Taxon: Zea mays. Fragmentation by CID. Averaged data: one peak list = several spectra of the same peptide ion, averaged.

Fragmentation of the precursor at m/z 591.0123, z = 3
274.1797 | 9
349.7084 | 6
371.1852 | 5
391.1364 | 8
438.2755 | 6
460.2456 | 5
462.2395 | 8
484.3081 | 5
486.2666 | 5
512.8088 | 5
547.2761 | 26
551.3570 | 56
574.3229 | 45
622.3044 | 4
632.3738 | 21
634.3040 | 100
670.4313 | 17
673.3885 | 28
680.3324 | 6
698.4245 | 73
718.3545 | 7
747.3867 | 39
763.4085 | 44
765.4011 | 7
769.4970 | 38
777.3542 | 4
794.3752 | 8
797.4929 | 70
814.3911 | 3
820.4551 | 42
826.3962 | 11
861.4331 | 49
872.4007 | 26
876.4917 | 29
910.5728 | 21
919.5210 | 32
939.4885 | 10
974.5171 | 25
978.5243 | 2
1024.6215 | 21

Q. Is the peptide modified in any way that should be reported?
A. No.

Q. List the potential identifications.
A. RIPALFVINISSGEVR (very strong)

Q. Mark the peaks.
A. 274.1797 y2 | 438.2755 b4 | 460.2456 y4 | 512.8088 b9++ | 547.2761 y5 | 551.3570 b5 | 634.3040 y6 | 670.4313 a6 | 698.4245 b6 | 747.3867 y7 | 769.4970 a7 | 797.4929 b7 | 861.4331 y8 | 910.5728 b8 | 974.5171 y9 | 1024.6215 b9

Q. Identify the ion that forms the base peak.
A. m/z 634.3040 is identified as y6, representing the last 6 residues (SSGEVR), charge 1+.

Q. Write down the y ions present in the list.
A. y2, y4, y5, y6, y7, y8 and y9.

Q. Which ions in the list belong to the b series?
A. b4, b5, b6, b7, b8 and b9.

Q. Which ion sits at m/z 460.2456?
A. What appears at m/z 460.2456 is y4, namely the last 4 residues (GEVR), charge 1+.